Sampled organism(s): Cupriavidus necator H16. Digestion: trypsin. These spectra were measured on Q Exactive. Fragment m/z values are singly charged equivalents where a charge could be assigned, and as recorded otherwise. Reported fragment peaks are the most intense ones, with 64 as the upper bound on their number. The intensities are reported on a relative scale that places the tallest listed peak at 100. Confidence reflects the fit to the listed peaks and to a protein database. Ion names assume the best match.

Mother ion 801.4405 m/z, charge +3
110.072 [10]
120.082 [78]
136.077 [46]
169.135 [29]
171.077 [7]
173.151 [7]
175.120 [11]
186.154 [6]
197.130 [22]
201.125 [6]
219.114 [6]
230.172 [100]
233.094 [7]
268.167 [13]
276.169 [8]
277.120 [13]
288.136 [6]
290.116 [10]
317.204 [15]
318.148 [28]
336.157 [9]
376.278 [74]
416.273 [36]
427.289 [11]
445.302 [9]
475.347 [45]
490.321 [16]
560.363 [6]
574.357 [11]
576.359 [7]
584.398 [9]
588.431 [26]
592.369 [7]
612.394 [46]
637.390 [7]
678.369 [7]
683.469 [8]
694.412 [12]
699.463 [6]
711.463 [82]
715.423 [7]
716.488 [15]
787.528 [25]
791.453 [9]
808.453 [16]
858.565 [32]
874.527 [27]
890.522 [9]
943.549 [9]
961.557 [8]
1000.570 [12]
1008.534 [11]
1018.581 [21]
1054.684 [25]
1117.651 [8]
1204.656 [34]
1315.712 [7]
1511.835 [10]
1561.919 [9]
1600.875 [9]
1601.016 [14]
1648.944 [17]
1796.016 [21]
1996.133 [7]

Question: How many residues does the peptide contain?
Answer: Number of residues: 18.

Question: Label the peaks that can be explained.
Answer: 376.278 is y1 +K(tmt), 490.321 is y2 +N, 637.390 is y3 +F, 694.412 is y4 +G, 808.453 is y5 +N, 1008.534 is y7 +AE, 1204.656 is y9 +PV, 1561.919 is y10 +K(tmt), 1648.944 is y11 +S, 1796.016 is y12 +F, 1996.133 is y14 +SL, 336.157 is b3 +STF, 171.077 is b2-H2O, 318.148 is b3-H2O, 268.167 is PVA internal, 574.357 is FSK(tmt)-H2O internal, 592.369 is FSK(tmt) internal, 120.082 is F immonium, 230.172 is cleaved tag

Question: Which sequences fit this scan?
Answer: STFASLFSK(tmt)PVAENGFNK(tmt) [99%]

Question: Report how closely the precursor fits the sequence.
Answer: Error -2.1 ppm vs. calculated m/z 801.4422.

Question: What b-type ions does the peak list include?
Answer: b3.

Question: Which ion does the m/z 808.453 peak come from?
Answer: Ion: y5. m/z: 808.453. Corresponds to the last 5 residues (NGFNK), charge 1+.

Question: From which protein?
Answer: Aconitate hydratase (acnA, Q0K8F1), residues 389 to 406.